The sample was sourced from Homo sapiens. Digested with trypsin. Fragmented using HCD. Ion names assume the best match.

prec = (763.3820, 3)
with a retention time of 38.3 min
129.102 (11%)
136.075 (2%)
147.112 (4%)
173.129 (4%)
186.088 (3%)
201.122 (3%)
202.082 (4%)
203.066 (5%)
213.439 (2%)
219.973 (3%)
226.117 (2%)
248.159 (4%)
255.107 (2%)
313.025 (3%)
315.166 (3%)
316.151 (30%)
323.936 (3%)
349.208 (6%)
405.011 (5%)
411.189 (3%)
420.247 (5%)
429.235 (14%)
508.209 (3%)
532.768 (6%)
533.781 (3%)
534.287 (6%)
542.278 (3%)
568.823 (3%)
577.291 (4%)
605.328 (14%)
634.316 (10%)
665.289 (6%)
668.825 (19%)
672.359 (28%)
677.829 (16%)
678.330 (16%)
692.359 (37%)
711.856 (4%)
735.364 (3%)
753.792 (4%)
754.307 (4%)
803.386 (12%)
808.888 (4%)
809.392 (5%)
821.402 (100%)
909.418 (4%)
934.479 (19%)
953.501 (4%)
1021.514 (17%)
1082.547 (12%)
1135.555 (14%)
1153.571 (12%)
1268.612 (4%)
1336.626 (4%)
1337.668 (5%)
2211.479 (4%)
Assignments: y1-H2O = 129.102, y1 = 147.112, SI-CO internal = 173.129, AN internal = 186.088, SI internal = 201.122, NS internal = 202.082, b2 = 203.066, y2 = 248.159, NSI internal = 315.166, b3 = 316.151, y3 = 349.208, PPSE internal = 411.189, y4 = 420.247, b4 = 429.235, b10-H2O^2 = 532.768, y5 = 534.287, b11^2 = 577.291, y6 = 605.328, b12^2 = 634.316, b13-H2O^2 = 668.825, b6 = 672.359, b13^2 = 677.829, b13^2 iso1 = 678.330, y7 = 692.359, y8-H2O = 803.386, y16^2 = 808.888, y16^2 iso1 = 809.392, y8 = 821.402, y9 = 934.479, b9 = 953.501, y10 = 1021.514, b10 = 1082.547, y11 = 1135.555, b11 = 1153.571, b13-H2O = 1336.626
Rank 1: SDILKDPPSEANSIQ[Deamidated]SANATTK
Chance of being right: 0.99
Modifications: deamidation on Q15 | Backbone bonds with an ion: 17 of 21 | Protein: RING1 and YY1-binding protein (RYBP, Q8N488) | Organism: Homo sapiens